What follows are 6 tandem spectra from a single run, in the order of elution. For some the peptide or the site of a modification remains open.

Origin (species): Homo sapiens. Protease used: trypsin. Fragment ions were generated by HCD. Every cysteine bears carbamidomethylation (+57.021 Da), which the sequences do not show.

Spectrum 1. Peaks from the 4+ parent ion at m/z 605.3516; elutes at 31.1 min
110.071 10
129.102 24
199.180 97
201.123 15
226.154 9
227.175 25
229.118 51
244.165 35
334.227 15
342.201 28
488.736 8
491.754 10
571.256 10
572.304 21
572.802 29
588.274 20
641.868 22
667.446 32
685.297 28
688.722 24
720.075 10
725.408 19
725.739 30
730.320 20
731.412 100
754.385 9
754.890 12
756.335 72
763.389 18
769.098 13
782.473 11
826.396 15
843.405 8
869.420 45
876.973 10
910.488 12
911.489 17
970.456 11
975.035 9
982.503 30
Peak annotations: 244.165 y2, 667.446 y6, 334.227 y6++, 782.473 y7, 641.868 y12++, 688.722 y19+++, 731.412 y20+++, 769.098 y21+++, 227.175 b2, 725.739 b20+++, 129.102 y1-H2O, 226.154 y2-H2O, 725.408 b6-H2O, 199.180 a2
Peptide candidates:
#1 LIQTMRPPAKPSTSKDPVVKPK: probable, 90%
Share of listed intensity explained: 46% | From protein: ATP-dependent RNA helicase DHX8 (DHX8, Q14562)

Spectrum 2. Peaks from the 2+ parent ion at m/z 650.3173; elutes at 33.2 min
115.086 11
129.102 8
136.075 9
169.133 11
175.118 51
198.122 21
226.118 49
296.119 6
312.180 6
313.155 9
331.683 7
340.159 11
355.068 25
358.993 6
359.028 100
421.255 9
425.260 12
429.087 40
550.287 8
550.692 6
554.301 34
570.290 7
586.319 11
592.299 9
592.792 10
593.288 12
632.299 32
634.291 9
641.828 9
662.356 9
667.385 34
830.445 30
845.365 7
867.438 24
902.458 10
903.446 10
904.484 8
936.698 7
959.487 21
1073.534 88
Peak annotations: 175.118 y1, 312.180 y2, 425.260 y3, 554.301 y4, 667.385 y5, 830.445 y6, 959.487 y7, 1073.534 y8, 226.118 b2, 340.159 b3, 592.299 y9-H2O++, 592.792 y9-NH3++, 198.122 a2, 136.075 Y immonium
Peptide candidates:
#1 PQNEYIELHR picked at isotope +1: likely, 80%

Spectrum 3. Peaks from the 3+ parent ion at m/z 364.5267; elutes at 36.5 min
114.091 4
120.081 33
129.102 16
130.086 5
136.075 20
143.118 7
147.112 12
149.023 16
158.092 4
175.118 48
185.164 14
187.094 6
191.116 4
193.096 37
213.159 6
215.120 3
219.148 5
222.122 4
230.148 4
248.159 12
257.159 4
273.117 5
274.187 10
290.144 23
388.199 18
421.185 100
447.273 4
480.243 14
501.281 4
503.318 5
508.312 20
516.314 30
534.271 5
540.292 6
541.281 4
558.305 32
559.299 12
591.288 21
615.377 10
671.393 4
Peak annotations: 175.118 y1, 290.144 y2, 421.185 y3, 534.271 y4, 591.288 y5, 257.159 b2, 388.199 b3, 501.281 b4, 558.305 b5, 671.393 b6, 158.092 y1-NH3, 273.117 y2-NH3, 120.081 b2-H2O++, 540.292 b5-H2O, 541.281 b5-NH3
Peptide candidates:
#1 KQMLGIMDR: confident, 99%
Share of listed intensity explained: 53% | From protein: ATP-dependent RNA helicase DHX8 (DHX8, Q14562)

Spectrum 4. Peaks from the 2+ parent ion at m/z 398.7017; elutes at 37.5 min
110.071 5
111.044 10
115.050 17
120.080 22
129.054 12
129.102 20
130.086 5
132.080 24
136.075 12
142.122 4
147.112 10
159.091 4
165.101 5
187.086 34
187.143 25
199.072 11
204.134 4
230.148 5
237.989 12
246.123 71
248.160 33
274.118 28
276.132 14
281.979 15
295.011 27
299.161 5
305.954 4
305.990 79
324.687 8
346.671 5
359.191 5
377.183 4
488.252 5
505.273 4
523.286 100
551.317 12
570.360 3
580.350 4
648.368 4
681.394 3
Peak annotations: 147.112 y1, 248.160 y2, 523.286 y4, 274.118 b2, 129.102 y1-H2O, 130.086 y1-NH3, 230.148 y2-H2O, 359.191 y3-NH3, 505.273 y4-H2O, 346.671 y5-NH3++, 246.123 a2, 276.132 int. FQ, 377.183 int. FQT, 120.080 F immonium, 159.091 W immonium
Peptide candidates:
#1 SWFQTK: likely, 75%

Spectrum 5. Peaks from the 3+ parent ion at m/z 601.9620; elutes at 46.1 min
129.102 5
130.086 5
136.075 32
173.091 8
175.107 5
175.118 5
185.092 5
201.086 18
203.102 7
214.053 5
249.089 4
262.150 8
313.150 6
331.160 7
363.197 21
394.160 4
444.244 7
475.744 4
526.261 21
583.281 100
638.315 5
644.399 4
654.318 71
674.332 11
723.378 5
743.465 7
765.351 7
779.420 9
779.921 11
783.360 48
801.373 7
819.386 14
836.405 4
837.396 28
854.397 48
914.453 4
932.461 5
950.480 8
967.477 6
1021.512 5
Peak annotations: 175.118 y1, 262.150 y2, 363.197 y3, 526.261 y4, 583.281 y5, 654.318 y6, 783.360 y7, 854.397 y8, 967.477 y9, 203.102 b2, 331.160 b3, 444.244 b4, 674.332 b6, 837.396 b7, 950.480 b8, 1021.512 b9, 765.351 y7-H2O, 185.092 b2-H2O, 313.150 b3-H2O, 819.386 b7-H2O, 932.461 b8-H2O, 175.107 a2, 173.091 int. AE-CO, 201.086 int. AE, 394.160 int. TQ(deam)Y, 136.075 Y immonium
Peptide candidates:
#1 TTQITQ(deam)YLAEAGYTSR: confident, 99%
Share of listed intensity explained: 86% | From protein: ATP-dependent RNA helicase DHX8 (DHX8, Q14562)

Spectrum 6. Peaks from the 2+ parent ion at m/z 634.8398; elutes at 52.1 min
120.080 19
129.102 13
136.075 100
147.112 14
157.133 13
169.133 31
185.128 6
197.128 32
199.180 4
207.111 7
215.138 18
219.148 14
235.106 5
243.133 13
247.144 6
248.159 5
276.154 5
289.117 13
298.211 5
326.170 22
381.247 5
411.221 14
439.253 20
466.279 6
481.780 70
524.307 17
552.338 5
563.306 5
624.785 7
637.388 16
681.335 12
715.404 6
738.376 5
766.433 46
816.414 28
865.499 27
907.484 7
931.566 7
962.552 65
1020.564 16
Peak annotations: 147.112 y1, 248.159 y2, 411.221 y3, 524.307 y4, 637.388 y5, 766.433 y6, 865.499 y7, 962.552 y8, 481.780 y8++, 563.306 y9++, 129.102 y1-H2O, 289.117 b2-H2O, 169.133 int. PV-CO, 197.128 int. PV, 215.138 int. EI-CO, 243.133 int. EI, 326.170 int. PVE, 439.253 int. PVEI, 552.338 int. PVEIL, 715.404 int. PVEILY, 136.075 Y immonium
Peptide candidates:
#1 (ac)-TYPVEILYTK: confident, 99%
Share of listed intensity explained: 76% | From protein: ATP-dependent RNA helicase DHX8 (DHX8, Q14562)